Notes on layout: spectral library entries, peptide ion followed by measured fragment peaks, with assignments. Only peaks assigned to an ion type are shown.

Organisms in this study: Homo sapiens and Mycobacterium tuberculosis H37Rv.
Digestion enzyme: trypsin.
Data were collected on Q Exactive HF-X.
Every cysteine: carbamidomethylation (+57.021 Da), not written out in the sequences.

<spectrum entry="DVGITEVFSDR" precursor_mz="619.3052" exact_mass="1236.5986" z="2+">
<mzs>102.055 120.081 158.092 175.119 187.108 215.102 272.123 524.247 623.314 752.358 853.403 1023.509</mzs>
<intensities>13.7 100.0 9.5 46.2 64.1 27.7 33.3 12.7 17.5 17.8 69.1 46.5</intensities>
<ann>"imm(E)" "imm(F)" "y1-NH3" "y1" "a2" "b2" "b3" "y4" "y5" "y6" "y7" "y9"</ann>
</spectrum>
Match probability: 99%